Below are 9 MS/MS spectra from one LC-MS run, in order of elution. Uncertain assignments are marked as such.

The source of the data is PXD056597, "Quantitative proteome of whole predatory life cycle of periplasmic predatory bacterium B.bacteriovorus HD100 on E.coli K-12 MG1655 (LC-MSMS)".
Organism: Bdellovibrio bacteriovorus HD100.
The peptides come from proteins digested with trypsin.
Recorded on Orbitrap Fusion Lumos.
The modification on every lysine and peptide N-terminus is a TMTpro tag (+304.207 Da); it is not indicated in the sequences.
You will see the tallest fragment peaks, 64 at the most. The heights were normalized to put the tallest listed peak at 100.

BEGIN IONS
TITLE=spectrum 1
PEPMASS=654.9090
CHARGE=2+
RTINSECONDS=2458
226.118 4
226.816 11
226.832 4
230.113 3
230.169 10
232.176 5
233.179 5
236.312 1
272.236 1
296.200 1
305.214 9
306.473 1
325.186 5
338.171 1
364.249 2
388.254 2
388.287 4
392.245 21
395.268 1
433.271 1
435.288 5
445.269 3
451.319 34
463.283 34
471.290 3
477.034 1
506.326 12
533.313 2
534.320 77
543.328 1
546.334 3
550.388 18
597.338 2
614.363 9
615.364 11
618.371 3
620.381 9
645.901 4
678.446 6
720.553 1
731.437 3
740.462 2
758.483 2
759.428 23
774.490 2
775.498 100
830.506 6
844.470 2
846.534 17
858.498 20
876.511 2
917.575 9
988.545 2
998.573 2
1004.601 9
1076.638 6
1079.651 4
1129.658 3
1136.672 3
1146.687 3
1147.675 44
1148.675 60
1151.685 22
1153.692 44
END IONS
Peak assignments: int. PQ at 226.118 | tag ion at 305.214 | int. PQV at 325.186 | a1 at 364.249 | y4 2+ at 388.254 | b1 at 392.245 | a2 at 435.288 | b2-H2O at 445.269 | y1 at 451.319 | b2 at 463.283 | a3 at 506.326 | b3 at 534.320 | y2 at 550.388 | p-H2O 2+ at 645.901 | y3 at 678.446 | a5 at 731.437 | b5 at 759.428 | y4 at 775.498 | a6 at 830.506 | y5 at 846.534 | b6 at 858.498 | y6 at 917.575
Proposed sequence: SAAPQVK [0.99]
Formula: C46[13C]14H103N11[15N]4O16; Matched intensity: 58%; Taxon: Bdellovibrio bacteriovorus; Neutral mass: 1307.803 Da

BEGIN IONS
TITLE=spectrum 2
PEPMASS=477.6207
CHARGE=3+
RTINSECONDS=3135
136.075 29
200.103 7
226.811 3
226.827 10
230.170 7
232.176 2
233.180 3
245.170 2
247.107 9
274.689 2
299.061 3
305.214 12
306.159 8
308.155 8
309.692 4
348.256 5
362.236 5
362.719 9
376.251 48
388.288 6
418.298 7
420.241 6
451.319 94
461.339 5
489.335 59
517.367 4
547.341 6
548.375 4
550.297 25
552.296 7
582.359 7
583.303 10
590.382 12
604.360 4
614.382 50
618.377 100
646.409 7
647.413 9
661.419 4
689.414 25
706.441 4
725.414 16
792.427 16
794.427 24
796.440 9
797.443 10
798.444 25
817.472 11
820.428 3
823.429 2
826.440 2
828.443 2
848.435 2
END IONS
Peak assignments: Imm-Y at 136.075 | int. AQ at 200.103 | tag ion at 305.214 | a1 at 348.256 | b1 at 376.251 | y1 at 451.319 | a2 at 461.339 | b2 at 489.335 | a3 at 590.382 | y2 at 614.382 | b3 at 618.377 | a4 at 661.419 | b4 at 689.414 | y3-NH3 at 725.414 | b5 at 817.472
Proposed sequence: ALEAQYK [0.99]
Formula: C53[13C]14H109N11[15N]4O18; Matched intensity: 64%; Taxon: Bdellovibrio bacteriovorus; Neutral mass: 1429.840 Da

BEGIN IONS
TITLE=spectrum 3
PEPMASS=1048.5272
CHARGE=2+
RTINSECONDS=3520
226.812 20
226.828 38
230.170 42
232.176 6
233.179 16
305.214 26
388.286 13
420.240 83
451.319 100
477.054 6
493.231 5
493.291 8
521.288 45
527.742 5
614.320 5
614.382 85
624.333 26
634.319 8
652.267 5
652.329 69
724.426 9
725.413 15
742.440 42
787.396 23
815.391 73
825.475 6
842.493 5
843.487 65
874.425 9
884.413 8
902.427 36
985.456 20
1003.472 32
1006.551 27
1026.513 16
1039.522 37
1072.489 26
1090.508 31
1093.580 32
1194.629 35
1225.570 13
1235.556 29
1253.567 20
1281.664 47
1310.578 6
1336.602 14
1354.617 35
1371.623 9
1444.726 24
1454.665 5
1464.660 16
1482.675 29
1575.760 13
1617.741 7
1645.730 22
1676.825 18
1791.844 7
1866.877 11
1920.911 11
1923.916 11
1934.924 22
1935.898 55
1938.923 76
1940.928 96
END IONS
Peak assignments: tag ion at 305.214 | b1 at 420.240 | y1 at 451.319 | a2 at 493.291 | b2 at 521.288 | y2 at 614.382 | a3 at 624.333 | b3-H2O at 634.319 | b3 at 652.329 | y3-H2O at 724.426 | y3-NH3 at 725.413 | y3 at 742.440 | a4 at 787.396 | b4 at 815.391 | y4-H2O at 825.475 | y4 at 843.487 | a5 at 874.425 | b5-H2O at 884.413 | b5 at 902.427 | b6-H2O at 985.456 | b6 at 1003.472 | y5 at 1006.551 | p-H2O 2+ at 1039.522 | b7-H2O at 1072.489 | b7 at 1090.508 | y6 at 1093.580 | y7 at 1194.629 | a8 at 1225.570 | b8-H2O at 1235.556 | b8 at 1253.567 | y8 at 1281.664 | b9-H2O at 1336.602 | b9 at 1354.617 | y9 at 1444.726 | b10-H2O at 1464.660 | b10 at 1482.675 | y10 at 1575.760 | a11 at 1617.741 | b11 at 1645.730 | y11 at 1676.825
Proposed sequence: DTMYSTSYTQYK [0.99]
Formula: C81[13C]14H144N16[15N]4O30S; Matched intensity: 72%; Taxon: Bdellovibrio bacteriovorus; Neutral mass: 2095.040 Da

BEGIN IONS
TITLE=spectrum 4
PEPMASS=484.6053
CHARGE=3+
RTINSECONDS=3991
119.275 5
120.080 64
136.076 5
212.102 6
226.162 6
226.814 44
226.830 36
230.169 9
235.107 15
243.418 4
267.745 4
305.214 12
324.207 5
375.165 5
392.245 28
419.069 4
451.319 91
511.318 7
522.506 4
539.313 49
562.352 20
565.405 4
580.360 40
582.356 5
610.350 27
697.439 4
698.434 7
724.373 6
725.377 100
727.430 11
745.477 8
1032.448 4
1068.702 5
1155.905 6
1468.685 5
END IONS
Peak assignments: Imm-F at 120.080 | y1 2+ at 226.162 | tag ion at 305.214 | b1 at 392.245 | y1 at 451.319 | a2 at 511.318 | b2 at 539.313 | y2-H2O at 562.352 | y2 at 580.360 | a3 at 582.356 | b3 at 610.350 | b4 at 725.377 | y3 at 727.430
Proposed sequence: SFADFEK [0.98]
Formula: C55[13C]14H104N10[15N]4O19; Matched intensity: 70%; Taxon: Bdellovibrio bacteriovorus; Neutral mass: 1450.794 Da

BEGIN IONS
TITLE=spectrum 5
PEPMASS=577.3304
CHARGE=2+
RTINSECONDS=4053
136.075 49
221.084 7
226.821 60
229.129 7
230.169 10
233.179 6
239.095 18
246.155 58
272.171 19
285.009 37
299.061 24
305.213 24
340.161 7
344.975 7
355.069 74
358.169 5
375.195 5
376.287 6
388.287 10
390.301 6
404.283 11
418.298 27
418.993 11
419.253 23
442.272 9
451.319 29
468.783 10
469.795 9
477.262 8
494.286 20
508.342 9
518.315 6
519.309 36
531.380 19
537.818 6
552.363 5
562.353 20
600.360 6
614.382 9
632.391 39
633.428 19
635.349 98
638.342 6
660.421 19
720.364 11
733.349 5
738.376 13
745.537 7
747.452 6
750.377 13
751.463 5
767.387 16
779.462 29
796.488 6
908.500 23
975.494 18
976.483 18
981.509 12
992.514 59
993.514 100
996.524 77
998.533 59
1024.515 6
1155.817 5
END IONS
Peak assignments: y2-NH3 at 229.129 | y2 at 246.155 | tag ion at 305.213 | y3-NH3 at 358.169 | y3 at 375.195 | a1 at 376.287 | b1 at 404.283 | b2 at 519.309 | b3-H2O at 614.382 | b3 at 632.391 | y5 at 635.349 | y6-NH3 at 733.349 | y6 at 750.377 | a4 at 751.463 | b4 at 779.462 | b5 at 908.500
Proposed sequence: VDLFEAR [0.98]
Formula: C46[13C]7H85N11[15N]2O15; Matched intensity: 27%; Taxon: Bdellovibrio bacteriovorus; Neutral mass: 1152.646 Da

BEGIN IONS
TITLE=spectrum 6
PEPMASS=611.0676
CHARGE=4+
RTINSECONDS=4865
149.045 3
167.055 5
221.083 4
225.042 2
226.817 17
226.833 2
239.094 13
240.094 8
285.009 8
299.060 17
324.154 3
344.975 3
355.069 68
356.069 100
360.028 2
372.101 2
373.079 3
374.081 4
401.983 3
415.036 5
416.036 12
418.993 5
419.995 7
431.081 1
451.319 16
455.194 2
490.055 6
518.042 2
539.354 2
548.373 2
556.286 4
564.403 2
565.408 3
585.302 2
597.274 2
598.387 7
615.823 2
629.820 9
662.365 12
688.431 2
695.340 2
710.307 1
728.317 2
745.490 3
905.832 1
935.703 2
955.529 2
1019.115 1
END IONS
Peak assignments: y1 at 451.319 | b7 2+ at 556.286 | y2 at 598.387 | b8 2+ at 629.820 | b3 at 662.365 | b9 2+ at 695.340 | y5 at 955.529
Proposed sequence: ELDPHTNFMPPEMFK [0.90]
Formula: C99[13C]14H171N21[15N]4O30S2; Matched intensity: 13%; Taxon: Bdellovibrio bacteriovorus; Neutral mass: 2440.241 Da

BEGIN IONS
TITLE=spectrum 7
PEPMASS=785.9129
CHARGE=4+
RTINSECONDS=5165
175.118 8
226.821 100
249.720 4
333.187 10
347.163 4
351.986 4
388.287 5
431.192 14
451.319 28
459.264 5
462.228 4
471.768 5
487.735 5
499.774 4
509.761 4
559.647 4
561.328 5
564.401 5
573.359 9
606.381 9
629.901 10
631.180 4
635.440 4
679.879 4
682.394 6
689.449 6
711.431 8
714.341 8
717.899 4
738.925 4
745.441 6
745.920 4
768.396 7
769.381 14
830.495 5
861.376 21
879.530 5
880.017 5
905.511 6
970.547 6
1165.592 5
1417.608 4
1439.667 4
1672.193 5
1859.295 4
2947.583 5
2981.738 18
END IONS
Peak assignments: y1 at 451.319 | y4 2+ at 573.359 | y5 2+ at 629.901 | y6 2+ at 711.431 | b3 at 714.341 | b4 at 861.376 | y10 2+ at 905.511
Proposed sequence: MYDM(ox)IVEEGTETYIDFKK [0.45]; else MYDM(ox)IVEEGTETYLDFKK [0.45]
The sequence fits with Ile and with Leu.
Neutral mass: 3139.622 Da

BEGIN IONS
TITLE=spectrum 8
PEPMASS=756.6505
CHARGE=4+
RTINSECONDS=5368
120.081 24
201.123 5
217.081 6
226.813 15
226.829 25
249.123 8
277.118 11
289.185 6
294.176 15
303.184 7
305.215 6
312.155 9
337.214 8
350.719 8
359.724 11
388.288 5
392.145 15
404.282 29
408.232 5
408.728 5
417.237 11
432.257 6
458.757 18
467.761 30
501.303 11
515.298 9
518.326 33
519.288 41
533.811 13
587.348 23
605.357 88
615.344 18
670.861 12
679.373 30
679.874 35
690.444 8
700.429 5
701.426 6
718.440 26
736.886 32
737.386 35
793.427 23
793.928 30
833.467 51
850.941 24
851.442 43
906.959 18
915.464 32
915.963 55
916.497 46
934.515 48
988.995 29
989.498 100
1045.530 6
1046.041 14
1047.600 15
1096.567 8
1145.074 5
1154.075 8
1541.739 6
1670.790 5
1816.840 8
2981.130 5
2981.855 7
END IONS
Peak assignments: Imm-F at 120.081 | int. SL at 201.123 | int. DT at 217.081 | int. FE-CO at 249.123 | int. FE at 277.118 | tag ion at 305.215 | int. FED at 392.145 | b1 at 404.282 | y4 at 432.257 | b2-NH3 at 501.303 | b2 at 518.326 | y5 at 519.288 | y7 2+ at 533.811 | b3-H2O at 587.348 | b3 at 605.357 | y8 2+ at 615.344 | y9-NH3 2+ at 670.861 | y9 2+ at 679.373 | y9 2+ iso1 at 679.874 | a4 at 690.444 | b4-H2O at 700.429 | b4 at 718.440 | y10 2+ at 736.886 | y10 2+ iso1 at 737.386 | y11 2+ at 793.427 | y11 2+ iso1 at 793.928 | b5 at 833.467 | y12 2+ at 850.941 | y12 2+ iso1 at 851.442 | y13 2+ at 915.464 | y13 2+ iso1 at 915.963 | b6-H2O at 916.497 | b6 at 934.515 | y14 2+ at 988.995 | y15 2+ at 1045.530 | y15 2+ iso1 at 1046.041 | b7 at 1047.600
Proposed sequence: VNSLDTLFEDIDQYKDSSVAR [0.99]
Formula: C120[13C]14H213N29[15N]4O45; Matched intensity: 72%; Taxon: Bdellovibrio bacteriovorus; Neutral mass: 3022.573 Da

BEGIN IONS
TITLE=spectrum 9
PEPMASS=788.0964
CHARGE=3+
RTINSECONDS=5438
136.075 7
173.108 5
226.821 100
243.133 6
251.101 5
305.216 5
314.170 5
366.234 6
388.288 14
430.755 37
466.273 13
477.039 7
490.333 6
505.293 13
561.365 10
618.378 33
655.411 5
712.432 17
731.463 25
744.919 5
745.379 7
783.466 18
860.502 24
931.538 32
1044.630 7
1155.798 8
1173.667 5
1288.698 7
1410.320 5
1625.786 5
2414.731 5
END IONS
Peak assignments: Imm-Y at 136.075 | int. EI at 243.133 | tag ion at 305.216 | int. IEA at 314.170 | int. GK at 490.333 | b2 at 505.293 | int. AGK at 561.365 | b3 at 618.378 | y3 at 655.411 | y4 at 712.432 | b4 at 731.463 | y5 at 783.466 | b5 at 860.502 | b6 at 931.538 | b7 at 1044.630 | b8 at 1173.667 | b9 at 1288.698
Proposed sequence: AEIIEAIEDYQAGKFG [0.99]
Formula: C95[13C]14H170N20[15N]4O33; Matched intensity: 50%; Taxon: Bdellovibrio bacteriovorus; Neutral mass: 2361.267 Da